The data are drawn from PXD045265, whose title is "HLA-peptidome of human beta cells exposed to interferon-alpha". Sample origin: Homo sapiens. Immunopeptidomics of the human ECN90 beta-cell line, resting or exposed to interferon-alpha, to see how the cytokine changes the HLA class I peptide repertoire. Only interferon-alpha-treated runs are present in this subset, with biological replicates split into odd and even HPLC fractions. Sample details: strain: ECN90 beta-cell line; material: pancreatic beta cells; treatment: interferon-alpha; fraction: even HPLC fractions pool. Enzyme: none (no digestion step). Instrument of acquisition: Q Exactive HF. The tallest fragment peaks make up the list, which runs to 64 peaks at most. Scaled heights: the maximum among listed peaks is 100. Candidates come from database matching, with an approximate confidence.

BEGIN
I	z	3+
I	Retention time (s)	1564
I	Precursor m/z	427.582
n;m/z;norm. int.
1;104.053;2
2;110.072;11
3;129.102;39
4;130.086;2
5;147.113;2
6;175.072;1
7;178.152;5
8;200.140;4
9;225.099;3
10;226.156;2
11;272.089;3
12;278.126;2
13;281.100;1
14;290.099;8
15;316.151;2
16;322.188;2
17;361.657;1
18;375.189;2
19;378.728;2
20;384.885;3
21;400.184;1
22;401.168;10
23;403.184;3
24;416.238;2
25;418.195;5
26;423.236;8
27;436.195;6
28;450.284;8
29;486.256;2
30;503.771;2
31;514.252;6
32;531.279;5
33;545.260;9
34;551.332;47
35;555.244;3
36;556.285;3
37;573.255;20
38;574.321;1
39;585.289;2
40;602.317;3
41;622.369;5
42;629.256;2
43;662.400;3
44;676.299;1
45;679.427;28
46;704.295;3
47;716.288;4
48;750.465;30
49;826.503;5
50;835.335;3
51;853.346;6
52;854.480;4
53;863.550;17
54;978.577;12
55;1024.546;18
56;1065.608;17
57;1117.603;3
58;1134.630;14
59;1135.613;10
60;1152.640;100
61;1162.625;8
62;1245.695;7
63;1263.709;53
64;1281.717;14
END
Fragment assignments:
- 147.113: y1 +K
- 450.284: y3 +FR
- 551.332: y4 +T
- 679.427: y5 +K
- 750.465: y6 +A
- 863.550: y7 +I
- 978.577: y8 +D
- 1065.608: y9 +S
- 1152.640: y10 +S
- 384.885: y10+++
- 418.195: b4
- 531.279: b5 +I
- 602.317: b6 +A
- 416.238: b8++ +KT
- 1134.630: b10 +FR
- 129.102: y1-H2O
- 130.086: y1-NH3
- 662.400: y5-NH3
- 1135.613: y10-NH3
- 400.184: b4-H2O
- 401.168: b4-NH3
- 514.252: b5-NH3
- 585.289: b6-NH3
- 1117.603: b10-NH3
- 574.321: a6
- 175.072: int(SS)
- 200.140: int(AK)
- 272.089: int(SSD-H2O)
- 290.099: int(SSD)
- 316.151: int(SDI)
- 403.184: int(SSDI)
Shortlist:
#1 KSSDIAKTFRK	99%
Modifications: none
Chemical formula: C56H97N17O17
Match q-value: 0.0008
Protein match: Plastin-3 (PLS3, P13797)
Precursor neutral mass: 1279.724 Da
Order taken from the database: F9-R10